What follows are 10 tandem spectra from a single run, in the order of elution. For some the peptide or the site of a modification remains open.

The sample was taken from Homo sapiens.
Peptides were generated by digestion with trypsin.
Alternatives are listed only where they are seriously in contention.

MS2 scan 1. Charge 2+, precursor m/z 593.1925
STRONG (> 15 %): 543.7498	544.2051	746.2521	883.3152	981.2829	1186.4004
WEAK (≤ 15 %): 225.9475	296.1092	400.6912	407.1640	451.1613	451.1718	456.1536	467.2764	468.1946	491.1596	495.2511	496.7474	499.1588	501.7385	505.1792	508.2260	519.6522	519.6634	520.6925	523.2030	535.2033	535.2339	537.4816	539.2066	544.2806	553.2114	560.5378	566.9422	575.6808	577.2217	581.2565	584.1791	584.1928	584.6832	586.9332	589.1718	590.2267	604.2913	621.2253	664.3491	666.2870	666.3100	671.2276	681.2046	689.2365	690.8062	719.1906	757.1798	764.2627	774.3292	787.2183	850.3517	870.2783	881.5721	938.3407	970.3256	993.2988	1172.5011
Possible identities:
* FGHGS(+79.97)DY(+79.97)SR, strong
Peak labels: 468.1946 = b_5-H3PO4, 505.1792 = y_3, 519.6522 = y_8(2+), 544.2051 = prec-H3PO4(2+), 584.1928 = prec-H2O(2+), 584.6832 = prec-NH3(2+), 681.2046 = b_6, 689.2365 = y_5-H3PO4, 746.2521 = y_6-H3PO4, 787.2183 = y_5, 883.3152 = y_7-H3PO4, 981.2829 = y_7

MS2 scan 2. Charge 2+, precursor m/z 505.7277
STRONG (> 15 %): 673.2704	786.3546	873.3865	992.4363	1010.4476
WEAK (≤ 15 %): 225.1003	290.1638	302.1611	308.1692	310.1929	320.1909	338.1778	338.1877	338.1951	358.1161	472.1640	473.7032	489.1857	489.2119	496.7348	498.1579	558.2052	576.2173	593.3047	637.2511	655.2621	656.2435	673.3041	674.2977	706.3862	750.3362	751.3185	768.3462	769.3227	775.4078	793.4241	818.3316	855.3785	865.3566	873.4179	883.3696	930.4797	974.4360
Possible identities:
* HSLPSAY(+79.97)R, very strong
Peak labels: 225.1003 = b_2, 472.1640 = y_3-NH3, 489.1857 = y_3, 558.2052 = y_4-H2O, 576.2173 = y_4, 593.3047 = b_6, 655.2621 = y_5-H2O, 656.2435 = y_5-NH3, 673.2704 = y_5, 768.3462 = y_6-H2O, 769.3227 = y_6-NH3, 786.3546 = y_6, 855.3785 = y_7-H2O, 873.3865 = y_7, 1010.4476 = prec

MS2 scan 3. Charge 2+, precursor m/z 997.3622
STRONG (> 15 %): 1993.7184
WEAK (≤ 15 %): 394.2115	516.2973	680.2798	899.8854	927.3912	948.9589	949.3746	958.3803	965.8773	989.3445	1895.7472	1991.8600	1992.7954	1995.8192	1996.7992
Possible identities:
* GYDRY(+79.97)EDY(+79.97)DYRYR, very weak
* GYDRYEDY(+79.97)DY(+79.97)RYR, very weak
* GY(+79.97)DRYEDY(+79.97)DYRYR, very weak
* GYDRYEDY(+79.97)DYRY(+79.97)R, very weak
These differ only in where the modification sits.
Peak labels (best match): 1993.7184 = prec

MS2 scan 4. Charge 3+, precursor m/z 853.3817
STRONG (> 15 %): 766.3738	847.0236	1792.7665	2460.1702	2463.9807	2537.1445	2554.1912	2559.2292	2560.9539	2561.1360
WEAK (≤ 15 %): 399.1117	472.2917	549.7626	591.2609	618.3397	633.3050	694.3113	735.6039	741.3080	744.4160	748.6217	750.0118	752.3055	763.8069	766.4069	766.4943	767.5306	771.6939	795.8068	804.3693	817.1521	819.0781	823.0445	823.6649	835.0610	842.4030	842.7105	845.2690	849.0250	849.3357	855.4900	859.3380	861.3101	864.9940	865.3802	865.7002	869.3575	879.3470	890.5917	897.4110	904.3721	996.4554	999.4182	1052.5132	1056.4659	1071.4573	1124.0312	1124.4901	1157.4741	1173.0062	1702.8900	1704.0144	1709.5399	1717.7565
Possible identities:
* VNPHKVS(+79.97)PASS(+79.97)VDSNIPSSQGYK, very weak
* VNPHKVS(+79.97)PAS(+79.97)SVDSNIPSSQGYK, very weak
* VNPHKVS(+79.97)PASSVDS(+79.97)NIPSSQGYK, very weak
These differ only in where the modification sits.
Peak labels (best match): 633.3050 = b_12-H3PO4(2+), 744.4160 = b_7-H3PO4, 766.3738 = y_7, 1124.0312 = y_21-H3PO4(2+), 1124.4901 = y_20(2+), 1173.0062 = y_21(2+), 1792.7665 = b_16

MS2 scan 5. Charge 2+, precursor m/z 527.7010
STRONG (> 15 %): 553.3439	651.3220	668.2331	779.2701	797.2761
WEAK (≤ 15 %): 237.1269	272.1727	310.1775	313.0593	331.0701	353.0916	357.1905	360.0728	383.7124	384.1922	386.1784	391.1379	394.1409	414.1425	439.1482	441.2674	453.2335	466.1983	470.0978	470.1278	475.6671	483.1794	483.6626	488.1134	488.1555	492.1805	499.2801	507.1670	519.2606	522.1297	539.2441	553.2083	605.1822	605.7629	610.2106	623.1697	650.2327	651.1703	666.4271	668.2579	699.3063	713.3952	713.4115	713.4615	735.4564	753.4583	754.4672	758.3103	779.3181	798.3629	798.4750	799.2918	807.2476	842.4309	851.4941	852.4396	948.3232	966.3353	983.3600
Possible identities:
* AWEDY(+79.97)YK, strong
Peak labels: 310.1775 = y_2, 483.1794 = y_6-H2O(2+), 483.6626 = y_6-NH3(2+), 492.1805 = y_6(2+), 522.1297 = internal DY(+79.97)Y, 553.2083 = y_3, 650.2327 = y_4-H2O, 651.1703 = internal EDY(+79.97)Y, 668.2331 = y_4, 779.2701 = y_5-H2O, 797.2761 = y_5, 966.3353 = y_6-NH3, 983.3600 = y_6

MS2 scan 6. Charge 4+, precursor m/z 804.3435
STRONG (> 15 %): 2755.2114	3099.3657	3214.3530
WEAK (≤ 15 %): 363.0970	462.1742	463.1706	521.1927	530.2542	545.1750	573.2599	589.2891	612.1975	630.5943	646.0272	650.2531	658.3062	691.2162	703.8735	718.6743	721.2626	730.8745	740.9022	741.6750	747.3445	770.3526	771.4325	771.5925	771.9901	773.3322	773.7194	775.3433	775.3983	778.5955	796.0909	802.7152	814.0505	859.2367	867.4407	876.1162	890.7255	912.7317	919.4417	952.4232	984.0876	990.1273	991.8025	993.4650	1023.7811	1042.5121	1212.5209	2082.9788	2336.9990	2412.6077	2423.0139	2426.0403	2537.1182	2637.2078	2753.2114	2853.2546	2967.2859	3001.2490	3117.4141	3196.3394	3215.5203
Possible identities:
* C(+57.02)SDVSELSSS(+79.97)PPGPYHQEPYVC(+57.02)KPEER, moderate
* C(+57.02)SDVSELSS(+79.97)SPPGPYHQEPYVC(+57.02)KPEER, very weak
* C(+57.02)SDVSELS(+79.97)SSPPGPYHQEPYVC(+57.02)KPEER, very weak
These differ only in where the modification sits.
Peak labels (best match): 363.0970 = b_3, 530.2542 = y_4, 589.2891 = y_9(2+), 993.4650 = y_16(2+), 1212.5209 = y_20(2+), 2082.9788 = y_17, 2336.9990 = y_19, 2537.1182 = y_21, 2753.2114 = y_23, 2967.2859 = y_25, 3214.3530 = prec

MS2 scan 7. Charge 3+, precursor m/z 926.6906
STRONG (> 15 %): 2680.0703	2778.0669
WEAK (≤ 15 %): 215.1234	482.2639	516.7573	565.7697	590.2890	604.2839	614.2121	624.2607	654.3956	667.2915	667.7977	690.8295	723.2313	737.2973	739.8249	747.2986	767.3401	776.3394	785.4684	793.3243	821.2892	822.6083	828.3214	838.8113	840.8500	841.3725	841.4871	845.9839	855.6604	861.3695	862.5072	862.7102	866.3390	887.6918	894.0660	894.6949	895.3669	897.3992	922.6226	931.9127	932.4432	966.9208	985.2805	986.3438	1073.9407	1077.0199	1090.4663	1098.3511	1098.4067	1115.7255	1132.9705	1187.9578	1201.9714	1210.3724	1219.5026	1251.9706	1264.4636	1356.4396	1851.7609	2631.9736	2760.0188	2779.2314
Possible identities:
* HIVNHDDVFEESEELS(+79.97)S(+79.97)DEEMK, strong
Peak labels: 767.3401 = b_13-H2O(2+), 776.3394 = b_13(2+), 840.8500 = b_14(2+), 897.3992 = b_15(2+), 931.9127 = b_16-H3PO4(2+), 985.2805 = y_7, 1098.3511 = y_8, 1201.9714 = b_20-H3PO4(2+), 1210.3724 = y_9-NH3, 1264.4636 = y_20(2+), 1356.4396 = y_10, 2631.9736 = b_21, 2778.0669 = prec

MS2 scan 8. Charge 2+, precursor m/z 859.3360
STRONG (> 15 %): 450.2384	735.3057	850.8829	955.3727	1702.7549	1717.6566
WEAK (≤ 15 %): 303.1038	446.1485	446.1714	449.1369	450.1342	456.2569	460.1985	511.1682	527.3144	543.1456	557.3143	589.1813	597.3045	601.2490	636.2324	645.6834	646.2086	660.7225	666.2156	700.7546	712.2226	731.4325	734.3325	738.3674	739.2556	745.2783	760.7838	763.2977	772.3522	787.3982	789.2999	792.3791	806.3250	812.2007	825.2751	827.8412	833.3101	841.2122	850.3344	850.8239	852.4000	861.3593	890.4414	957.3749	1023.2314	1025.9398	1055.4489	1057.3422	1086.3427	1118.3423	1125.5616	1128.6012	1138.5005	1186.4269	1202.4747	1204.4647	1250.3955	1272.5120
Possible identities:
* SQDDAM(+15.99)VDY(+79.97)FFQR, strong
Peak labels: 446.1485 = b_4, 450.2384 = y_3, 597.3045 = y_4, 601.2490 = y_8(2+), 646.2086 = b_6-H2O, 745.2783 = b_7-H2O, 763.2977 = b_7, 850.3344 = prec-H2O(2+), 850.8239 = prec-NH3(2+), 955.3727 = y_6, 1250.3955 = b_10-H2O, 1272.5120 = y_9, 1717.6566 = prec

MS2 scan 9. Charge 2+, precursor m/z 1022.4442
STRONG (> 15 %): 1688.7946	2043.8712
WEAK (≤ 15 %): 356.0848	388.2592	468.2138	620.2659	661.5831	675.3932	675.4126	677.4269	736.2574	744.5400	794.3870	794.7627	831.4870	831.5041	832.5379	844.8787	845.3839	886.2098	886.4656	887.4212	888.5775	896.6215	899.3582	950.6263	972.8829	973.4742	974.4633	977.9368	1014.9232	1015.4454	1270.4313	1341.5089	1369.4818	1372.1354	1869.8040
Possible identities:
* SST(+79.97)PPGESY(+79.97)FGVSSLQLK, very weak
* S(+79.97)STPPGESY(+79.97)FGVSSLQLK, very weak
* SS(+79.97)TPPGESY(+79.97)FGVSSLQLK, very weak
* SST(+79.97)PPGES(+79.97)YFGVSSLQLK, very weak
These differ only in where the modification sits.
Peak labels (best match): 356.0848 = b_3, 388.2592 = y_3, 468.2138 = internal PPGES, 675.4126 = y_6, 736.2574 = b_7, 831.4870 = y_8, 1270.4313 = b_11, 1369.4818 = b_12, 1688.7946 = y_15, 1869.8040 = y_16, 2043.8712 = prec

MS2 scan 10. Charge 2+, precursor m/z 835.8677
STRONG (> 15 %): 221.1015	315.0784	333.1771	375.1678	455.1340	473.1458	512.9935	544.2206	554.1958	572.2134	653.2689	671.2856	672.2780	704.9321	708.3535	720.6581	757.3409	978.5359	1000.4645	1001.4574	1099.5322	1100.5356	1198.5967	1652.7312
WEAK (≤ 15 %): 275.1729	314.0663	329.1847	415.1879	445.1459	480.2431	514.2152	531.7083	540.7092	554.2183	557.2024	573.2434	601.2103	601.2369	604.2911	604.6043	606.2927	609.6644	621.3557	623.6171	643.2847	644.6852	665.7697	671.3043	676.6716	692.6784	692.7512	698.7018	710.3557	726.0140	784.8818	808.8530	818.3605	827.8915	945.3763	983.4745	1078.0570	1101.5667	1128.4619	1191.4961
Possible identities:
* GTAY(+79.97)VVYEDIFDAK, strong
Peak labels: 333.1771 = y_3, 445.1459 = a_4, 455.1340 = b_4-H2O, 473.1458 = b_4, 480.2431 = y_4, 544.2206 = a_5, 554.1958 = b_5-H2O, 572.2134 = b_5, 643.2847 = a_6, 653.2689 = b_6-H2O, 671.2856 = b_6, 708.3535 = y_6, 945.3763 = b_8-H2O, 1000.4645 = y_8, 1099.5322 = y_9, 1100.5356 = y_9 13C, 1191.4961 = b_10, 1198.5967 = y_10